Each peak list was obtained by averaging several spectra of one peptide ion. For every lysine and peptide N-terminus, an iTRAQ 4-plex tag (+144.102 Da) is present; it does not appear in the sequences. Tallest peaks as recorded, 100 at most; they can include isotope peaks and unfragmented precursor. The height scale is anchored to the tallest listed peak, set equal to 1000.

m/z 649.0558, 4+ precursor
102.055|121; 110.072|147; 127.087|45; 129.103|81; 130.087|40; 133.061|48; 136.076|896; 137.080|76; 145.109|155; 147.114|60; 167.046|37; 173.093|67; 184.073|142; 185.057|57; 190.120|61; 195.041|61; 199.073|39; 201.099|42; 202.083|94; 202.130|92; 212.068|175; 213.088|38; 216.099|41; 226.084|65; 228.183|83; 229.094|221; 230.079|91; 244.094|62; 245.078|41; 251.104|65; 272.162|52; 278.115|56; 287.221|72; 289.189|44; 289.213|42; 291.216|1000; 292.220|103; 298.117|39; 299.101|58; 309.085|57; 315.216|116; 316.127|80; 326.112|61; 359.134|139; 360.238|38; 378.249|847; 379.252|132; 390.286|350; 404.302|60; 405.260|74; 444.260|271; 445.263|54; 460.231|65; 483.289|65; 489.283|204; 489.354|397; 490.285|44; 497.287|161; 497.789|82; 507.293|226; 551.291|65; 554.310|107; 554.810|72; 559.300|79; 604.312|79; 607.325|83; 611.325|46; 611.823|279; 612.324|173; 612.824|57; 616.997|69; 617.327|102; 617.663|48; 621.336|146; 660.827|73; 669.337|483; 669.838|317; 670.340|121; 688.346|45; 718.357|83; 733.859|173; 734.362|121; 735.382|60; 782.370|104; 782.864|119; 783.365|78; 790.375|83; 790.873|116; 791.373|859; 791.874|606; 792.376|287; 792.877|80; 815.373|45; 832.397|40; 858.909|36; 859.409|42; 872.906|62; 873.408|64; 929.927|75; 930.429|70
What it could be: {"GIEYNKNDDEDYNNNESK": "very high"}
Molecular formula: C100[13C]9H165N28[15N]3O42
Intensity explained: 74%
Residues whose order the peaks leave open: N5-K6
Annotation: 102.06 -> imm E | 136.08 -> imm Y | 137.08 -> imm Y 13C | 145.11 -> cleaved tag | 201.10 -> internal-NN-CO | 202.08 -> internal-ND-CO | 202.13 -> b1 | 216.10 -> internal-NE-CO | 226.08 -> internal-NE-H2O | 229.09 -> internal-NN | 230.08 -> internal-ND | 244.09 -> internal-NE | 245.08 -> internal-DE | 278.12 -> internal-YN | 287.22 -> a2 | 291.22 -> y1 | 292.22 -> y1 13C | 315.22 -> b2 | 360.24 -> y2-H2O | 378.25 -> y2 | 379.25 -> y2 13C | 444.26 -> b3 | 445.26 -> b3 13C | 489.28 -> y3-H2O | 490.29 -> y3-H2O 13C | 497.29 -> b6++ | 497.79 -> b6++ 13C | 507.29 -> y3 | 554.31 -> b7++ | 554.81 -> b7++ 13C | 604.31 -> y4-NH3 | 607.33 -> b4 | 611.82 -> b8++ | 612.32 -> b8++ 13C | 612.82 -> b8++ 13C2 | 621.34 -> y4 | 660.83 -> b9-NH3++ | 669.34 -> b9++ | 669.84 -> b9++ 13C | 670.34 -> b9++ 13C2 | 718.36 -> y5-NH3 | 733.86 -> b10++ | 734.36 -> b10++ 13C | 735.38 -> y5 | 782.37 -> b11-H2O++ | 782.86 -> b11-NH3++ | 783.37 -> b11-NH3++ 13C | 791.37 -> b11++ | 791.87 -> b11++ 13C | 792.38 -> b11++ 13C2 | 792.88 -> b11++ 13C3 | 832.40 -> y6-NH3 | 872.91 -> b12++ | 873.41 -> b12++ 13C | 929.93 -> b13++ | 930.43 -> b13++ 13C

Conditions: The sample was prepared from Plasmodium falciparum. The peptide ions were fragmented by HCD.